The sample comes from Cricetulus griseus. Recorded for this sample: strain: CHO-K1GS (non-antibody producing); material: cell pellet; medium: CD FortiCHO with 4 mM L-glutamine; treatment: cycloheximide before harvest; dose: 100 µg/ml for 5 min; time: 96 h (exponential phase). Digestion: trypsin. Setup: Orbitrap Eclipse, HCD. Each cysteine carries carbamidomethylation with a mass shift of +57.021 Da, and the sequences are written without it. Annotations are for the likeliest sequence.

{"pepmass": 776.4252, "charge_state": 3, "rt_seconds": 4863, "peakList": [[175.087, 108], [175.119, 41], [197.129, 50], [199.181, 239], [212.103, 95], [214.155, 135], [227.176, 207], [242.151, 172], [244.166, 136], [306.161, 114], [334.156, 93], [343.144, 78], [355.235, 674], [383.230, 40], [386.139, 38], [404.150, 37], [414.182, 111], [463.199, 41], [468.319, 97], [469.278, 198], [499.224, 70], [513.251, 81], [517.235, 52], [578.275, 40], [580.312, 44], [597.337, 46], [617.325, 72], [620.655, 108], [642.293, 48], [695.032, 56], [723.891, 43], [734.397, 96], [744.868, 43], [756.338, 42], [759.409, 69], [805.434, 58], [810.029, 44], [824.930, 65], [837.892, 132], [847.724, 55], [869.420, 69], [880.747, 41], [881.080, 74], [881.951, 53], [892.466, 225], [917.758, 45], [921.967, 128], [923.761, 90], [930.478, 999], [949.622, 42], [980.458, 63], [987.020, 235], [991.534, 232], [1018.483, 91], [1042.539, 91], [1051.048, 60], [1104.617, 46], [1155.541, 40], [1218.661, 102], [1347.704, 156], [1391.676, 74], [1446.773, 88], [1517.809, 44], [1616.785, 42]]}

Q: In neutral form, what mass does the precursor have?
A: By the relation M = (m/z − 1.00728) × 3, M is 2326.254 Da.

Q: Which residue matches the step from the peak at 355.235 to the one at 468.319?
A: That is a gap of 113.084, so it matches leucine or isoleucine (L/I) (residue mass 113.084).

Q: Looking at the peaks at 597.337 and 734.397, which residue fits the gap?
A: The interval measures 137.060 and matches histidine (H), residue mass 137.059.

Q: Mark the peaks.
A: 244.166 [y2 +PK], 469.278 [y4 +PQ], 597.337 [y5 +Q], 734.397 [y6 +H], 805.434 [y7 +A], 892.466 [y8 +S], 991.534 [y9 +V], 1104.617 [y10 +I], 1218.661 [y11 +N], 1347.704 [y12 +E], 1446.773 [y13 +V], 723.891 [y13^2], 1517.809 [y14 +A], 759.409 [y14^2], 824.930 [y15^2 +M], 881.951 [y16^2 +N], 930.478 [y17^2 +P], 987.020 [y18^2 +L], 1051.048 [y19^2 +Q], 227.176 [b2 +LL], 355.235 [b3 +Q], 468.319 [b4 +L], 580.312 [y5-17], 921.967 [y17-17^2], 199.181 [a2], 212.103 [internal PN], 214.155 [internal LQ-28], 242.151 [internal LQ], 343.144 [internal PNM], 414.182 [internal PNMA], 513.251 [internal PNMAV], 642.293 [internal PNMAVE]

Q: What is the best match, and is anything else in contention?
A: LLQLPNMAVENIVSAHQPQPK, probability 99%

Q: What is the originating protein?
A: Ubiquitin-associated protein 2 (Ubap2, A0A8C2MDT5), residues 479 to 499 (not unique: other genes encoding it, 1).

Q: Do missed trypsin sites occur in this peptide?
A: There are none.